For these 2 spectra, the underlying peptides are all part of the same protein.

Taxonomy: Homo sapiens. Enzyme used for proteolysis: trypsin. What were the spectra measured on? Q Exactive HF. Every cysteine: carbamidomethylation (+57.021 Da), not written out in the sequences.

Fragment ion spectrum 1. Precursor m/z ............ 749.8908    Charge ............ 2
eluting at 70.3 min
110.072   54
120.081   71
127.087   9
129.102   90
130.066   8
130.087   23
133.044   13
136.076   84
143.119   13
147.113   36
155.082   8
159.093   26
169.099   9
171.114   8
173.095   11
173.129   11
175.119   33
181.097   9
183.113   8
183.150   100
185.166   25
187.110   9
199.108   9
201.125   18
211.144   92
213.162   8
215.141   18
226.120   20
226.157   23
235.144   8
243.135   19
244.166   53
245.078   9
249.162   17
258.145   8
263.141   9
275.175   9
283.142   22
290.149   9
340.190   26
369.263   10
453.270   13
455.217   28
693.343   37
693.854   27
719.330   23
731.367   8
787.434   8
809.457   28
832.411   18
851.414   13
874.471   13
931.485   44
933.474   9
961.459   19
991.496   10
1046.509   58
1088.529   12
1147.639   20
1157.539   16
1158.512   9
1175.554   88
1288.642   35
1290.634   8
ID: IPIEDGSGEVVLS[+27.9949]R
Match confidence: high, 90%
Other candidates: none
Ions assigned:
  183.150 a2
  211.144 b2
  1175.554 y11
  1046.509 y10
  931.485 y9
  693.343 y13(2+)
  1288.642 y12
  175.119 y1
  455.217 PIED internal
  340.190 PIE internal
  1157.539 y11-18
  874.471 y8
  453.270 b4
  1158.512 y11-17
  290.149 y2
  787.434 y7

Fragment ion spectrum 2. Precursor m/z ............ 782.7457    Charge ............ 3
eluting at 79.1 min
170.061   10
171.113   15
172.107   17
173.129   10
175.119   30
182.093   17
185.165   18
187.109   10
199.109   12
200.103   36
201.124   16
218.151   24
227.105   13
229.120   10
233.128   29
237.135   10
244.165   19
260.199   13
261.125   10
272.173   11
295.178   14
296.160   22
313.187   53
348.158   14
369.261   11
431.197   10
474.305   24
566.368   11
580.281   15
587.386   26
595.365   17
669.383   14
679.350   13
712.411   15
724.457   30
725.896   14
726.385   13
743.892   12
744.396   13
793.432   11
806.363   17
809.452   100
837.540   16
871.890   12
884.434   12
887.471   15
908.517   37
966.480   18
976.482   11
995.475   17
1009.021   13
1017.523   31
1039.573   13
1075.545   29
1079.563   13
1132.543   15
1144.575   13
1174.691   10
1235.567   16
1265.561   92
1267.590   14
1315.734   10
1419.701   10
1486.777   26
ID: QALPYSTVGNSNNYLHLSVLR
Match confidence: very high, 99%
Other candidates: none
Ions assigned:
  313.187 b3
  200.103 b2
  1017.523 y18(2+)
  724.457 y6
  175.119 y1
  587.386 y5
  1486.777 y13
  474.305 y4
  296.160 b3-17
  172.107 a2
  182.093 b2-18
  837.540 y7
  887.471 y16(2+)
  348.158 PYS internal
  295.178 b3-18
  744.396 y13(2+)+i
  1009.021 y18-17(2+)
  743.892 y13(2+)
  369.261 y3-18
  793.432 y14(2+)
  1315.734 y11

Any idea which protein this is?
Complement C3 (C3, P01024).